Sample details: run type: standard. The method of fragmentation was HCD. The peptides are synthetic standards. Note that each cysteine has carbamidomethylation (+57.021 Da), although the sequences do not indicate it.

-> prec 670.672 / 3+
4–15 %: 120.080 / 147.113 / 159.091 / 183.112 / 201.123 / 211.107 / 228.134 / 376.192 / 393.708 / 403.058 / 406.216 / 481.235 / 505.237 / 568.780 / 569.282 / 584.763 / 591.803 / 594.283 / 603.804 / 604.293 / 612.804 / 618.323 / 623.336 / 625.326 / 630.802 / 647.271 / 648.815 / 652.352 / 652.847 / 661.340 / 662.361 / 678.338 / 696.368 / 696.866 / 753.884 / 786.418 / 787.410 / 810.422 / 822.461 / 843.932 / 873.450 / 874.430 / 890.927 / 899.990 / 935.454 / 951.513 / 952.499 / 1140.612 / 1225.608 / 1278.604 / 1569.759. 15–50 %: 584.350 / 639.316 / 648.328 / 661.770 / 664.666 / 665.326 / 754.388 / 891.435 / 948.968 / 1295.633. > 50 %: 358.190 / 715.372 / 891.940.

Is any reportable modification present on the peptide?
No, nothing to report.

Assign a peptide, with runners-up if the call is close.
{"LNGSSLHLEWSAPLESGGR": 0.99}

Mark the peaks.
159.091 -> imm. W, 183.112 -> int SL-H2O, 201.123 -> int SL, 211.107 -> b2-NH3, 228.134 -> b2, 358.190 -> y7²⁺, 376.192 -> y4, 393.708 -> y8²⁺, 505.237 -> y5, 569.282 -> b10²⁺, 603.804 -> b11-H2O²⁺, 604.293 -> b11-NH3²⁺, 612.804 -> b11²⁺, 618.323 -> y6, 639.316 -> b12-H2O²⁺, 648.328 -> b12²⁺, 664.666 -> precursor-H2O³⁺, 715.372 -> y7, 786.418 -> y8, 822.461 -> b8, 873.450 -> y9, 891.940 -> y17²⁺, 948.968 -> y18²⁺, 1278.604 -> b12-NH3, 1295.633 -> b12

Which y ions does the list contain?
y4, y5, y6, y7, y8, y9, y17 and y18.

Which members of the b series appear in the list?
b2, b8, b10, b11 and b12.

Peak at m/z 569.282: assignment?
The ion at m/z 569.282 is b10²⁺, corresponding to the first 10 residues (LNGSSLHLEW), charge 2+.